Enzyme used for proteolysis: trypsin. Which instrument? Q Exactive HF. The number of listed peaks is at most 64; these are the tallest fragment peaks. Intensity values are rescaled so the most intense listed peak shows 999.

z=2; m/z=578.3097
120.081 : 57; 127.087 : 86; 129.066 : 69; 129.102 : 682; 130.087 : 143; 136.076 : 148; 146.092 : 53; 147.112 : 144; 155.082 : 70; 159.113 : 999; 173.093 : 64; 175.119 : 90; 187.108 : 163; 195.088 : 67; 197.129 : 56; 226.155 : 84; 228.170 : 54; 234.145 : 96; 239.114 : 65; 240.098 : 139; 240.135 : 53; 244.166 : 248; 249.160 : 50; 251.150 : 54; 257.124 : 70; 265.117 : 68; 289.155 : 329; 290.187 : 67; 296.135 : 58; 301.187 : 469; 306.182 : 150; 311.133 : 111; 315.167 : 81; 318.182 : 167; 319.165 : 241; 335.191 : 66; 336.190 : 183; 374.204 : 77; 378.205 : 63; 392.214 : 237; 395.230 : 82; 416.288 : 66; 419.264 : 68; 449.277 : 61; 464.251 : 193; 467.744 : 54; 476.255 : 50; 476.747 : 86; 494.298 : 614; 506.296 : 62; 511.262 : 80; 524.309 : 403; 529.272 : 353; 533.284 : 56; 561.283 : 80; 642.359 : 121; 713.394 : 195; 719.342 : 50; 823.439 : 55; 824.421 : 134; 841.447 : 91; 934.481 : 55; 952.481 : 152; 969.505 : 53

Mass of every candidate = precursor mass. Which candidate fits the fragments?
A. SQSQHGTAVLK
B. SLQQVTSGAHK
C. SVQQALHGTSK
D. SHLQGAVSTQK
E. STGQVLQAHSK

C, namely SVQQALHGTSK.

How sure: very high, 99%
Labelled peaks:
y1	147.112
y2	234.145
y3	335.191
y4	392.214
y5	529.272
y6	642.359
y7	713.394
y8	841.447
y9	969.505
b2	187.108
b3	315.167
y1-18	129.102
y1-17	130.087
y4-18	374.204
y5-18	511.262
y8-18	823.439
y8-17	824.421
y9-17	952.481
y9-18(2+)	476.255
y9-17(2+)	476.747
a2	159.113
internal HGT	296.135